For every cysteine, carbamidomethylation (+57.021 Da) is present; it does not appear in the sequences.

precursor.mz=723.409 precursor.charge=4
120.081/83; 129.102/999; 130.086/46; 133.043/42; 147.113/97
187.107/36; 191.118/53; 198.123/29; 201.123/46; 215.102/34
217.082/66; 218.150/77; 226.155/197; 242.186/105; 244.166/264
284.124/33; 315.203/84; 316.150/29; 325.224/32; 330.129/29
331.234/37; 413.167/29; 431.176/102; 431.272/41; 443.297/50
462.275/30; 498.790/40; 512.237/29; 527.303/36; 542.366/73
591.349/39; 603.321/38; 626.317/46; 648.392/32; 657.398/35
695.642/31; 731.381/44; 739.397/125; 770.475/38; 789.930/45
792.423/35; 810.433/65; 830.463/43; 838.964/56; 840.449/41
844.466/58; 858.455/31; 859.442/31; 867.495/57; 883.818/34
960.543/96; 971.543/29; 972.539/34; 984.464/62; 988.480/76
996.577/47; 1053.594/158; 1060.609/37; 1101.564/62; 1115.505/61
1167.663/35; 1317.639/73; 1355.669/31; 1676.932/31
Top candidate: LKTDVDVSLPKVEGDLKGPEIDVKAPK
Est. probability: 0.99
Elemental formula: C129H220N32O42
Matched intensity: 66%
Protein match: Neuroblast differentiation-associated protein AHNAK (AHNAK, Q09666)
Location: 1593-1619
Neutral mass: 2889.607 Da
Annotation:
120.081/83 = ?; 129.102/999 = y1-H2O; 130.086/46 = y1-NH3; 133.043/42 = ?; 147.113/97 = y1
187.107/36 = ?; 191.118/53 = ?; 198.123/29 = ?; 201.123/46 = ?; 215.102/34 = ?
217.082/66 = ?; 218.150/77 = ?; 226.155/197 = y2-H2O; 242.186/105 = b2; 244.166/264 = y2
284.124/33 = int(GPE); 315.203/84 = y3; 316.150/29 = int(TDV); 325.224/32 = b3-H2O; 330.129/29 = int(DVD)
331.234/37 = ?; 413.167/29 = ?; 431.176/102 = int(TDVD); 431.272/41 = ?; 443.297/50 = y4
462.275/30 = ?; 498.790/40 = y9 2+; 512.237/29 = ?; 527.303/36 = y10 2+; 542.366/73 = y5
591.349/39 = y11 2+; 603.321/38 = ?; 626.317/46 = int(PKVEGD); 648.392/32 = ?; 657.398/35 = y6
695.642/31 = ?; 731.381/44 = ?; 739.397/125 = ?; 770.475/38 = y7; 789.930/45 = b15-H2O 2+
792.423/35 = ?; 810.433/65 = ?; 830.463/43 = a8; 838.964/56 = y16-H2O 2+; 840.449/41 = b8-H2O
844.466/58 = ?; 858.455/31 = b8; 859.442/31 = ?; 867.495/57 = ?; 883.818/34 = y25 3+
960.543/96 = y18 2+; 971.543/29 = b9; 972.539/34 = b9 M+1; 984.464/62 = ?; 988.480/76 = ?
996.577/47 = y9; 1053.594/158 = y10; 1060.609/37 = y20 2+; 1101.564/62 = ?; 1115.505/61 = ?
1167.663/35 = ?; 1317.639/73 = ?; 1355.669/31 = ?; 1676.932/31 = y16-H2O

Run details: This sample is of Homo sapiens origin. Experimental condition: clinical group: histologically normal; time: fetal; material: ovary; extract: basic reversed-phase peptide fractionation; method: basic reversed-phase fractionation, LTQ Orbitrap Elite; fraction: 11. Digest: trypsin. Fragmentation: HCD.